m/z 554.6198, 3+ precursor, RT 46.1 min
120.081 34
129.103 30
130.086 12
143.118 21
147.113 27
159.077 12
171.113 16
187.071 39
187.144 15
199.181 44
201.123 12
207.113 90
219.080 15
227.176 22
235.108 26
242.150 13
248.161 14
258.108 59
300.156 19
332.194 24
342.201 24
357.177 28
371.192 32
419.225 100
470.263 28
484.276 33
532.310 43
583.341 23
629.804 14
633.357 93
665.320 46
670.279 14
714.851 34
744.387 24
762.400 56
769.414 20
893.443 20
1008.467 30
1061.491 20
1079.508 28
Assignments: y1-H2O at 129.103; y1-NH3 at 130.086; AV-CO internal at 143.118; y1 at 147.113; DA-CO internal at 159.077; AV internal at 171.113; DA internal at 187.071; a2 at 199.181; IS internal at 201.123; b2 at 227.176; AAV internal at 242.150; DAA internal at 258.108; LDA internal at 300.156; y3 at 332.194; b3 at 342.201; DAAV internal at 357.177; LDAA internal at 371.192; y4 at 419.225; b5 at 484.276; y5 at 532.310; b6 at 583.341; y6 at 633.357; y7-H2O at 744.387; y7 at 762.400; b8 at 769.414; y8 at 893.443; y9 at 1008.467; y10-H2O at 1061.491; y10 at 1079.508
Candidates, best first:
- LLDAAVADMETISGQK (prob. 99%)
Error: +2.0 ppm
Explained intensity: 74%
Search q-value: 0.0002
From protein: Large ribosomal subunit protein uL5 (rplE, B0MGU9)
Location: 37-52
Taxon: Anaerostipes caccae
Residues the ladder does not order: G14-Q15

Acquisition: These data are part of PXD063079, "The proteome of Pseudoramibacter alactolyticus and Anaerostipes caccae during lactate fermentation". Species listed for the study: Anaerostipes caccae and Pseudoramibacter alactolyticus. Digestion protease: trypsin. Run on Q Exactive, fragmented with HCD.